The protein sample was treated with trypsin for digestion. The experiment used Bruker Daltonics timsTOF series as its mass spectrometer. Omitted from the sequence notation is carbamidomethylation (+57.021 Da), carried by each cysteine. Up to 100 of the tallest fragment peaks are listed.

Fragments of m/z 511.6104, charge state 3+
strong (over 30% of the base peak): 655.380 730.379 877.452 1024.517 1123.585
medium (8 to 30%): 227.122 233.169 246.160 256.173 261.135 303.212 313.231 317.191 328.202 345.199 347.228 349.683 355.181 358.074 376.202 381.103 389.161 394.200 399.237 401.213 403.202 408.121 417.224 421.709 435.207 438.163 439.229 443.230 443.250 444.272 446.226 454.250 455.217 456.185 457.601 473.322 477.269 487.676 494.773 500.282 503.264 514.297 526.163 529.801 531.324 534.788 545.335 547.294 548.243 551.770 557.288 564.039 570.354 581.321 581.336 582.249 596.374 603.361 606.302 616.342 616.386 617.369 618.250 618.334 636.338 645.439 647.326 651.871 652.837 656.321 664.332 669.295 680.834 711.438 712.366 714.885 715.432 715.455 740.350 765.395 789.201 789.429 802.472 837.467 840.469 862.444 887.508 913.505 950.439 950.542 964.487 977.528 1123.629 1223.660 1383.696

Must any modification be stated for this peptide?
No modification to report.

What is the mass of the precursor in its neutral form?
1531.809 Da, i.e. (m/z − 1.00728) × 3.

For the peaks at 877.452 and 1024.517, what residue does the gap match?
The gap comes to 147.065. The residue that fits is phenylalanine (F), residue mass 147.068.

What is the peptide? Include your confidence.
NVPVVFFNKEPSR 0.99

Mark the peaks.
mz,ion
1123.585,y9
730.379,y6
1024.517,y8
877.452,y7
712.366,y6-H2O
616.342,y5
439.229,y7++
514.297,b9-H2O++
636.338,b11++

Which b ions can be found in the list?
b11.

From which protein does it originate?
D-galactose/methyl-galactoside binding periplasmic protein MglB (mglB, P0AEE5, Escherichia coli), residues 107 to 119.